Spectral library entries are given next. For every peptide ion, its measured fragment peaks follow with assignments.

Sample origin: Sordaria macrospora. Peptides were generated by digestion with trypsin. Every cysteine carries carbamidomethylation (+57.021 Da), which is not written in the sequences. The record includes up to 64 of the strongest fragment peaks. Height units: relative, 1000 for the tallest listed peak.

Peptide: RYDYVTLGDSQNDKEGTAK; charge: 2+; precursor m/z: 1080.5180
(196.743, 44) (218.151, 32) [y2] (319.197, 43) [y3] (320.170, 68) [b2]
(358.209, 35) [y4-H2O] (376.219, 332) [y4] (435.200, 601) [b3] (487.254, 81) [y5-H2O]
(505.262, 220) [y5] (598.258, 113) [b4] (615.346, 55) [y6-H2O] (633.357, 504) [y6]
(669.331, 28) [a5] (697.332, 297) [b5] (748.380, 47) [y7] (798.382, 167) [b6]
(862.427, 47) [y8] (883.464, 41) [a7] (884.405, 89) [b15-NH3++] (893.417, 128)
(911.466, 342) [b7] (921.925, 53) (958.444, 39) (963.433, 52) [b17-NH3++]
(968.484, 97) [b8] (972.451, 73) (986.499, 31) (990.477, 36) [y9]
(998.963, 35) [b18-NH3++] (1007.963, 146) (1016.463, 73) (1016.971, 365)
(1049.999, 46) (1060.507, 26) [y10-NH3] (1063.001, 134) (1066.485, 38) [b9-NH3]
(1072.011, 1000) [parent-NH3++] (1077.515, 503) [y10] (1083.511, 749) [b9] (1126.552, 111)
(1170.536, 47) [b10] (1171.561, 44) (1249.568, 172) [y12] (1270.609, 38) [a11]
(1298.594, 112) [b11] (1363.650, 59) (1412.656, 36) [b12] (1413.650, 119)
(1463.692, 105) [y14] (1510.667, 29) [b13-NH3] (1511.638, 51) (1527.669, 427) [b13]
(1544.700, 51) (1545.703, 67) (1563.774, 36) (1655.792, 58) [b14]
(1656.771, 186) (1725.833, 199) [y16] (1757.805, 33) (1767.786, 71) [b15-NH3]
(1784.805, 111) [b15] (1785.808, 176) [b15 iso1] (1840.833, 41) [y17] (2115.992, 207)
Confidence: 99%

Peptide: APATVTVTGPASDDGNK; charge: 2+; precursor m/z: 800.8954
(129.102, 66) [y1-H2O] (141.102, 177) [a2] (147.113, 21) [y1] (169.097, 265) [b2]
(173.128, 28) [int. TV-CO] (196.682, 53) (201.123, 51) [int. TV] (222.124, 36) [b3-H2O]
(226.119, 40) [int. GPA] (240.134, 119) [b3] (252.134, 303) [int. PAT-H2O] (270.144, 114) [int. PAT]
(284.161, 18) (296.160, 28) (313.188, 50) [a4] (318.177, 99) [y3]
(323.172, 265) [b4-H2O] (341.181, 188) [b4] (351.203, 136) (355.198, 22) [int. VTGP]
(368.230, 24) (369.214, 93) [int. PATV] (383.229, 19) (394.246, 54)
(395.233, 22) (412.255, 138) [a5] (422.240, 229) [b5-H2O] (433.204, 147) [y4]
(434.242, 32) (440.250, 119) [b5] (452.250, 111) (470.260, 43) [int. PATVT]
(486.182, 22) [int. PASDD] (505.277, 112) (523.288, 149) [b6-H2O] (533.306, 18)
(541.299, 60) [b6] (543.207, 27) [int. PASDDG] (548.230, 61) [y5] (551.318, 54)
(604.346, 80) (606.316, 19) (622.357, 96) [b7-H2O] (635.264, 120) [y6]
(640.370, 38) [b7] (644.249, 55) (705.390, 28) (723.401, 21) [b8-H2O]
(741.416, 22) [b8] (786.326, 26) [y8-NH3] (791.883, 41) [parent-H2O++] (803.352, 351) [y8]
(842.357, 75) [y9-H2O] (860.376, 631) [y9] (943.410, 71) [y10-H2O] (944.392, 49) [y10-NH3]
(961.423, 982) [y10] (1042.481, 28) [y11-H2O] (1060.497, 305) [y11] (1143.519, 71) [y12-H2O]
(1161.536, 1000) [y12] (1260.609, 273) [y13] (1361.645, 186) [y14] (1432.679, 129) [y15]
Confidence: 99%